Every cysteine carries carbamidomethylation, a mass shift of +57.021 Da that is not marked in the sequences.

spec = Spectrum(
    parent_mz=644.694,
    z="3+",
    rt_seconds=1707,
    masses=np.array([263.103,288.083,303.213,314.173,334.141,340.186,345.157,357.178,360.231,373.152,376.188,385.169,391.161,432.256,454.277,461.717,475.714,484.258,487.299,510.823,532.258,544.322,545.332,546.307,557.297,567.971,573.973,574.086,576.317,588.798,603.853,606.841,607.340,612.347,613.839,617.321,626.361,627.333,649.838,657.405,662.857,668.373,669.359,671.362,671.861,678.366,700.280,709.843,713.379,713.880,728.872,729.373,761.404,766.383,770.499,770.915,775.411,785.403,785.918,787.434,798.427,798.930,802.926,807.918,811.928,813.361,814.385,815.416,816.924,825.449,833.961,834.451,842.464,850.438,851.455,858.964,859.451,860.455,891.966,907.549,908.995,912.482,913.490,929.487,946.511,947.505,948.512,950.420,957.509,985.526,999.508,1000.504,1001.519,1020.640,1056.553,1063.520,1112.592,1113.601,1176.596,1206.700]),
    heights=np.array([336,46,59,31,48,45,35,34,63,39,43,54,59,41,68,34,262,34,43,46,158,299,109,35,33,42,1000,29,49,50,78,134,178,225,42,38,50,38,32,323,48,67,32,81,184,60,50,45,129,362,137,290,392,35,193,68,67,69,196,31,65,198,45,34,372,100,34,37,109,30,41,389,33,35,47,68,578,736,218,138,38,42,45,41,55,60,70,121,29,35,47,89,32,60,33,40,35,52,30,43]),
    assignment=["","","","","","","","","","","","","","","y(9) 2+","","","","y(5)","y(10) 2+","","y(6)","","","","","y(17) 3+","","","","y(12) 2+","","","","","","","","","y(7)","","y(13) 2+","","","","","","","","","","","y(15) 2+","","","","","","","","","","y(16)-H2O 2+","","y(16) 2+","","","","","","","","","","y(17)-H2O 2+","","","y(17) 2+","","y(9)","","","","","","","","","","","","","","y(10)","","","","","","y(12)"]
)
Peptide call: IVPTGEEGELHLLGGALAR [highly likely, 90%]
Protein: Non-ribosomal peptide synthetase (BHS09_17915, A0AAE6G0N9); Protein's organism: Myxococcus xanthus; Measured neutral mass: 1931.060 Da; Residues whose order the peaks leave open: I1-V2, G5-E6, G8-E9, H11-L12, G15-R19
Likely co-fragmented peptide: FDAGIAEIISHYPPDRK (3+), giving 263.103 is b(2), 303.213 is y(2), 334.141 is b(3), 391.161 is b(4), 612.347 is y(5), 775.411 is y(6), 999.508 is y(8), 1112.592 is y(9)

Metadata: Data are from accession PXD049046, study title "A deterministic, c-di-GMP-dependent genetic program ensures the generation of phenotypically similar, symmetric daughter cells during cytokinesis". The sample was prepared from Myxococcus xanthus. Sample conditions: material: cells; treatment: biotin 100 µM and cephalexin 35 µg/ml; time: 4 h; medium: 1% CTT liquid medium; extract: streptavidin enrichment of biotinylated proteins, on-bead tryptic digest. Proteolysis: trypsin. These are HCD spectra acquired on Orbitrap Exploris 480.